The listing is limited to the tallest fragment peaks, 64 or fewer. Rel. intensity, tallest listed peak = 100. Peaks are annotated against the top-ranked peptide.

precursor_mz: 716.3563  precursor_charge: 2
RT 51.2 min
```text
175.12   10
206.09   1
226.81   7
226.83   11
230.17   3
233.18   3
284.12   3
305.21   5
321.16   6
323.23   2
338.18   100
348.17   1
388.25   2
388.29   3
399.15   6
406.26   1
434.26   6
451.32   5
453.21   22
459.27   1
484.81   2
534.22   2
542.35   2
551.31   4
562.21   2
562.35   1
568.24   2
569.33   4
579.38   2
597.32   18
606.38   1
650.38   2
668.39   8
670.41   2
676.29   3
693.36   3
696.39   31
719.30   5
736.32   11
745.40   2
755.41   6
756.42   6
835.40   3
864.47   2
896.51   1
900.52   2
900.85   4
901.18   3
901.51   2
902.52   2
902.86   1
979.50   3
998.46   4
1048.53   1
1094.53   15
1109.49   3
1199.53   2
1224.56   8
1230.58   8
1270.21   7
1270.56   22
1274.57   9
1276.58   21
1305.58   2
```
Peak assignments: 175.12 (y1+ +R) | 338.18 (y2+ +Y) | 453.21 (y3+ +D) | 568.24 (y4+ +D) | 736.32 (y6+ +PA) | 835.40 (y7+ +V) | 998.46 (y8+ +Y) | 434.26 (b1+ +[+304.2071]-T[+27.9949]) | 597.32 (b2+ +Y) | 696.39 (b3+ +V) | 864.47 (b5+ +PA) | 979.50 (b6+ +D) | 1094.53 (b7+ +D) | 321.16 (y2-NH3+) | 719.30 (y6-NH3+) | 406.26 (a1+) | 569.33 (a2+) | 668.39 (a3+) | 284.12 (internal-PAD) | 399.15 (internal-PADD) | 562.21 (internal-PADDY) | 305.21 (whole tag)
Best hit: [+304.2071]-T[+27.9949]YVPADDYR, probability 90%
Elemental formula: C58[13C]7H95N13[15N]2O21 | Calculated monoisotopic mass: 1430.7002 Da | Matched intensity: 61% | Cleavages seen: 7 of 8 | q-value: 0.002 | Observed mass: 1430.698 Da | Order not fixed by the main ion series: P4-A5

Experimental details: Digestion protease: trypsin. Note that the instrument was Orbitrap Fusion Lumos.